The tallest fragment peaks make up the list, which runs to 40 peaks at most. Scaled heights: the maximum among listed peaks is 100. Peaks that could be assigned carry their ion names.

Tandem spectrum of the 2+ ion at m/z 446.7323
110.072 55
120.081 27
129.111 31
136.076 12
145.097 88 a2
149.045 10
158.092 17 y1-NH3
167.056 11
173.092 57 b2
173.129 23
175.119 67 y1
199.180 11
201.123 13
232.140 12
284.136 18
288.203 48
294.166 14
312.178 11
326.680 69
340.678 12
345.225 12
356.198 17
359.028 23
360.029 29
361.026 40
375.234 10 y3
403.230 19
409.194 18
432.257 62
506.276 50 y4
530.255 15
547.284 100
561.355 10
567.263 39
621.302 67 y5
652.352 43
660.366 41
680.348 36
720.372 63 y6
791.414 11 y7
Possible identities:
1) TAVDMISR [99%]
Elemental formula: C36H65N11O13S
Calculated monoisotopic mass: 891.4484 Da
Precursor mass error: +1.8 ppm
Share of listed intensity explained: 33%
Backbone bonds with an ion: 6 of 7
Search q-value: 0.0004
Protein: Glycerol-3-phosphate dehydrogenase, mitochondrial (GPD2, P43304)
Taxon: Homo sapiens
Stretches of unproven order: I6-S7

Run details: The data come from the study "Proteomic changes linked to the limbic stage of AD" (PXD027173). Origin (species): Homo sapiens. Conditions of this sample: material: brain tissue, entorhinal cortex; clinical group: Alzheimer's disease (Braak stage III-IV); extract: NAS-d3 chemical acetylation, unenriched peptides (global proteome and acetylome). Digestion was done with trypsin. How were the spectra acquired? On Q Exactive HF, using HCD.